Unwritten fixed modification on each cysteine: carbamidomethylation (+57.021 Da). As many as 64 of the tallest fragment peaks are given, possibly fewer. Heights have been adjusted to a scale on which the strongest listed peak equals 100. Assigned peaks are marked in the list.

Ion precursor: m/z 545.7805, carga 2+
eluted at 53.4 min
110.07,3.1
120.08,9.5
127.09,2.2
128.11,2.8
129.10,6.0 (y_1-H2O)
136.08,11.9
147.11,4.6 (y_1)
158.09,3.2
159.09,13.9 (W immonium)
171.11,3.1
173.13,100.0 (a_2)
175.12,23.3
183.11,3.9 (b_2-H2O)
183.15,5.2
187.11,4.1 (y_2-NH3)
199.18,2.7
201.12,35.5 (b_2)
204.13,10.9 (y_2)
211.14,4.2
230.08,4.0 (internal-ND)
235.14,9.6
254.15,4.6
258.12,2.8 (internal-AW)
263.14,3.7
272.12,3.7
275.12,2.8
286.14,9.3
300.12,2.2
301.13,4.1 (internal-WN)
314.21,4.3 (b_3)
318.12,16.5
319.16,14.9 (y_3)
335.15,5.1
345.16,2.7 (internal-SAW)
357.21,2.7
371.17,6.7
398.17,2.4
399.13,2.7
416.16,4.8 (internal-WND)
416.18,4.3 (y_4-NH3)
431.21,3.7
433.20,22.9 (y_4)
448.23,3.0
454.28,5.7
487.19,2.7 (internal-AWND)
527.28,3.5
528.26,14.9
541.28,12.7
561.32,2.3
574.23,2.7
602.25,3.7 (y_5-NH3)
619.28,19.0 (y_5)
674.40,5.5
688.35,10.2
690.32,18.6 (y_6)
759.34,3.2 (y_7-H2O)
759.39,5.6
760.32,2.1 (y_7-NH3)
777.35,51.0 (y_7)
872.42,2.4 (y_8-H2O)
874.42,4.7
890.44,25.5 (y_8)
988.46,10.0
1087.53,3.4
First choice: SIISAWNDGK
Probability: 0.99
PTMs: none | Formula: C48H75N13O16 | Precursor mass error: +0.9 ppm | Explained intensity: 62% | Protein: Cilia- and flagella-associated protein 52 (CFAP52, Q8N1V2) | Organism: Homo sapiens | Residues whose order the peaks leave open: S1-I2

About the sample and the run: The sample comes from Homo sapiens. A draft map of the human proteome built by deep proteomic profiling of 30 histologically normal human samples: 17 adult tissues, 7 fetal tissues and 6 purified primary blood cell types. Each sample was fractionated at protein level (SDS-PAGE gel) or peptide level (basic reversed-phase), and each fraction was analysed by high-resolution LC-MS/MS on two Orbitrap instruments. Proteolysis was carried out with trypsin. Method used for fragmentation: HCD.